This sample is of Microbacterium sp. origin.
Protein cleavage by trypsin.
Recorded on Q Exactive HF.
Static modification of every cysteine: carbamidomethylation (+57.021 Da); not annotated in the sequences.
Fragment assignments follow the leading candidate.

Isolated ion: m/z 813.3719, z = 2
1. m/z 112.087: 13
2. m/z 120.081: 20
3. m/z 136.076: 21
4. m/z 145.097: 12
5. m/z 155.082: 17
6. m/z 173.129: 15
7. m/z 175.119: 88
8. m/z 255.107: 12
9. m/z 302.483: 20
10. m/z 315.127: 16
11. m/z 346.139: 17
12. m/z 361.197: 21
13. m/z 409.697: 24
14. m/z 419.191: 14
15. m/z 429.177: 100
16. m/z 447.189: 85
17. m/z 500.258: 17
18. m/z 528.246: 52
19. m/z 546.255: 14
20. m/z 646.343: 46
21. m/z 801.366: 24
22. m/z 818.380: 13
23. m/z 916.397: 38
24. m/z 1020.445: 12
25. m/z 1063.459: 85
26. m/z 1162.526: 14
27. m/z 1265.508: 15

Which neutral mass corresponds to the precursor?
Computed: 1624.729 Da. Method: (m/z − 1.00728) × 2.

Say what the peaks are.
175.119 → y_1+
361.197 → y_2+
646.343 → y_4+
818.380 → y_6+
409.697 → y_6++
346.139 → b_3+
447.189 → b_4+
546.255 → b_5+
801.366 → y_6-NH3+
916.397 → y_7-NH3+
1063.459 → y_8-NH3+
1162.526 → y_9-NH3+
429.177 → b_4-H2O+
528.246 → b_5-H2O+
419.191 → a_4+
112.087 → R-NH3 immonium
120.081 → F immonium
136.076 → Y immonium

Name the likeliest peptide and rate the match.
[-17.0265]-QYATVFDGDERWR, 99%

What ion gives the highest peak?
The peak at m/z 429.177 is the ion b_4-H2O+, which here means the first 4 residues (QYAT), charge 1+ after loss of water.

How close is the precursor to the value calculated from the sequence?
The calculated m/z comes out at 813.3708, for an error of +1.4 ppm.

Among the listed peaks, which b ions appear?
b3, b4 and b5.